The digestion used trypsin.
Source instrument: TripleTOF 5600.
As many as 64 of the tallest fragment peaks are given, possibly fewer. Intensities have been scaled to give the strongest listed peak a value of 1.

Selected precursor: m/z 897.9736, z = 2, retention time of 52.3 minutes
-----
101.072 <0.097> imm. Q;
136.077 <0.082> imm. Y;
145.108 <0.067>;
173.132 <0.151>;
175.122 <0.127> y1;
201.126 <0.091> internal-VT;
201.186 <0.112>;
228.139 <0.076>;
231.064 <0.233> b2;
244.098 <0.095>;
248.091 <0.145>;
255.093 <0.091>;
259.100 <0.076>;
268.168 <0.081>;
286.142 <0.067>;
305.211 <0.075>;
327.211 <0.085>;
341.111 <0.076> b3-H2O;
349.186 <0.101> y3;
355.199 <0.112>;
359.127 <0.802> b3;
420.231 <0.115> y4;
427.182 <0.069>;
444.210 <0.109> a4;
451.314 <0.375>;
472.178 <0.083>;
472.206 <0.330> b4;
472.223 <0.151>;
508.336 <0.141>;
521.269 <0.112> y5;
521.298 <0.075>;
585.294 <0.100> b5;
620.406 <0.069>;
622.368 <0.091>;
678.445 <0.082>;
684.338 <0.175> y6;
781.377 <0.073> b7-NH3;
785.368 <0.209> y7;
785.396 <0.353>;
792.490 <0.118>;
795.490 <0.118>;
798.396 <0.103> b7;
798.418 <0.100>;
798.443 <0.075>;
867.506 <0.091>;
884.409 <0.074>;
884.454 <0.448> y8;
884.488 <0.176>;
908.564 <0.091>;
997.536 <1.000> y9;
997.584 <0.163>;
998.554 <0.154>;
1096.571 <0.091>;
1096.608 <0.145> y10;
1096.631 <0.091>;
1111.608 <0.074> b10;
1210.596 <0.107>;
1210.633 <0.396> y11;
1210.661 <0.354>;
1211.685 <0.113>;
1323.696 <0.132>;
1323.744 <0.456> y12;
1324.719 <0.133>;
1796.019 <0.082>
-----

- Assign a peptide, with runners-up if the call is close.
  DDQILNVLVTYTASSR
Posterior probability: 99%
Alternatives: -

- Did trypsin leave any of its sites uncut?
  Missed cleavages: none.